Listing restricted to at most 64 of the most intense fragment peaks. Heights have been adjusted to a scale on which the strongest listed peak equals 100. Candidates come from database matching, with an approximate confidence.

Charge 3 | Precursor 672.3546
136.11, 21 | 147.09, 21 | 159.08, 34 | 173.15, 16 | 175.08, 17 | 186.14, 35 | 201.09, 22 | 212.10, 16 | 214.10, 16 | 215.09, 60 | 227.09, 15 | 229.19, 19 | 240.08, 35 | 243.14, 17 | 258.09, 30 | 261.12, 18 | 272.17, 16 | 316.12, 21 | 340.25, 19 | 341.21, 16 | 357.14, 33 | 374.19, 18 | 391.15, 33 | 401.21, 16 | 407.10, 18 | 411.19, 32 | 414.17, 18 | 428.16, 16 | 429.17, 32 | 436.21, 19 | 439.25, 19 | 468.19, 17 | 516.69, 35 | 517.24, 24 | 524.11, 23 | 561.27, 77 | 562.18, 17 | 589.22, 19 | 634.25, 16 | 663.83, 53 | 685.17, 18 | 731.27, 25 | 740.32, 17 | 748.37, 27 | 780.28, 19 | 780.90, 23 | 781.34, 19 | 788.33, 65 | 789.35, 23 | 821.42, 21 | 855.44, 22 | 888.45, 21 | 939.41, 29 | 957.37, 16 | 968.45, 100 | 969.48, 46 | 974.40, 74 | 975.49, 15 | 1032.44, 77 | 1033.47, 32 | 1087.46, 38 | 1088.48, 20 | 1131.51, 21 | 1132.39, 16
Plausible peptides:
1. LENVVESLVPNKLEEM[+15.9949]R, probability 99%
Molecular formula: C86H147N23O30S; Mass error: +0.7 ppm; Matched intensity: 26%; Bonds covered: 9 of 16; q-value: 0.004; Source protein: Uncharacterized protein (Tery_0153, Q11A26); Position in protein: 246-262; Species: Trichodesmium erythraeum; Residues whose order the peaks leave open: L1-E2, E6-L8, K12-M16
Ions assigned: y1+ 175.08; a2+ 215.09; b2+ 243.14; b3-NH3+ 340.25; b3+ 357.14; y6++ 411.19; b4-NH3+ 439.25; y7++ 468.19; y8++ 516.69; y12++ 731.27; y13++ 780.90; y6+ 821.42; y8+ 1032.44; y8+ 13C 1033.47; y9+ 1131.51; y9+ 13C 1132.39

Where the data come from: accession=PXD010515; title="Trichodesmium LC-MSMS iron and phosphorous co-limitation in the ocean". This sample is of Trichodesmium erythraeum IMS101 origin. The sample: strain: IMS101. Cleavage enzyme: trypsin. Measurements were performed with Orbitrap Fusion as the instrument. The fragment scans are low resolution (about ±0.5 m/z).